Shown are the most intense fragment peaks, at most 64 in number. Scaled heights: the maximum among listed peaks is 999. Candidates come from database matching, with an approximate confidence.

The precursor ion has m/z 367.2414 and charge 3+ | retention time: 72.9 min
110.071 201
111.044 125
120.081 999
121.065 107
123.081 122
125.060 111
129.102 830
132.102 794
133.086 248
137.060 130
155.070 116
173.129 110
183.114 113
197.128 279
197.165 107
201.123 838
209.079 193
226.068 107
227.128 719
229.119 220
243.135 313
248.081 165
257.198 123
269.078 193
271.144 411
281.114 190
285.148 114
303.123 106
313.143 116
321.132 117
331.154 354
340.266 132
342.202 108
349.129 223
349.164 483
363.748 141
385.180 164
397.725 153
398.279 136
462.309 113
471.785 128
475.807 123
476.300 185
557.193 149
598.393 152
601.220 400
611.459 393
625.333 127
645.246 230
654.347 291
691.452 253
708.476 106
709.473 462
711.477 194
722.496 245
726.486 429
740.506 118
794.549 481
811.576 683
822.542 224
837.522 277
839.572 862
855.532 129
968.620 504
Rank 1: KKKLLDLEL, very high, 99%
Modifications: none
Theoretical neutral mass: 1098.7012 Da
Bond coverage: 5 of 8
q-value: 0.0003
Protein match: UBX domain-containing protein 4 (UBXN4, Q92575)
Residues: 377-385
Protein's organism: Homo sapiens
Neutral mass: 1098.702 Da
Identified fragments:
129.102,b2^2
132.102,y1
243.135,y2-18
257.198,b2
342.202,internal-LLD
363.748,b6^2
475.807,b8-18^2
476.300,b8-17^2
611.459,b5
708.476,b6-18
726.486,b6
811.576,a7
822.542,b7-17
839.572,b7
968.620,b8

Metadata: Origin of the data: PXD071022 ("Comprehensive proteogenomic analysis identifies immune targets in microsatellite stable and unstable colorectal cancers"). In terms of species, the sample is from Homo sapiens. Digestion protocol: none (no protease). MS instrument: Orbitrap Ascend.